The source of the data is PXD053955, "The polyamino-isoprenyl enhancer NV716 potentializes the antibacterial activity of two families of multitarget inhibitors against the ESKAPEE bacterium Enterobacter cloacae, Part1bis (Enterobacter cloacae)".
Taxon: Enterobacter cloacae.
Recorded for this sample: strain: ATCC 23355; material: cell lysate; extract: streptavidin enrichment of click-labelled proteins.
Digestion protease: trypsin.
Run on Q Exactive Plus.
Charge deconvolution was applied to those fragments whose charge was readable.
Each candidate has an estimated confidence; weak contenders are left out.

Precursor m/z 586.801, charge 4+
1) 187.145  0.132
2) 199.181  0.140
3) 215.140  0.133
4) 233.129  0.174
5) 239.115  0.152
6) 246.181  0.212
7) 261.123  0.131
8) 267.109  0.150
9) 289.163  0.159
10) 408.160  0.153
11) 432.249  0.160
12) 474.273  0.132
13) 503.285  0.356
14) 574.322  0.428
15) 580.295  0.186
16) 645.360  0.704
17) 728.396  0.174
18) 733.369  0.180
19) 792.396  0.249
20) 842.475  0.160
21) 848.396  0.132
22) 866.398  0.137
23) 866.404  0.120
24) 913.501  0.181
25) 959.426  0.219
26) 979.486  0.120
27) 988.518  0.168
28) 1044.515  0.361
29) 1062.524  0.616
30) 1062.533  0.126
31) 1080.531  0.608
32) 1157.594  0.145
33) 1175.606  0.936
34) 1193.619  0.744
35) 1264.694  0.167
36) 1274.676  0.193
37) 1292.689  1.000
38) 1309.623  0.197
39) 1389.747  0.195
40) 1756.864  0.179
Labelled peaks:
- 246.181: y2 +VK
- 432.249: y4 +GE
- 503.285: y5 +A
- 574.322: y6 +A
- 645.360: y7 +A
- 792.396: y8 +M[Oxidation]
- 267.109: b2 +EH
- 866.398: b7
- 979.486: b8 +L
- 1080.531: b9 +T
- 1193.619: b10 +L
- 1292.689: b11 +V
- 1389.747: b12 +P
- 733.369: b20^3
- 728.396: y8-CH4SO
- 988.518: y10-CH4SO
- 580.295: b5-H2O
- 848.396: b7-H2O
- 1062.524: b9-H2O
- 1175.606: b10-H2O
- 1274.676: b11-H2O
- 239.115: a2
- 1264.694: a11
- 187.145: internal LT-CO
- 215.140: internal LT
- 233.129: internal PY-CO
- 261.123: internal PY
- 408.160: internal PYM[Oxidation]
Peptide call: EHALFMHLTLVPYM[Oxidation]AAAGEVK (high, 99%)
Modifications: oxidation on M14
Molecular formula: C107H166N26O29S2
Share of listed intensity explained: 80%
Bond coverage: 14 of 20
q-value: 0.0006
Organism: Enterobacter cloacae
Observed mass: 2343.175 Da
Order not fixed by the main ion series: E1-H2, A3-H7, G18-E19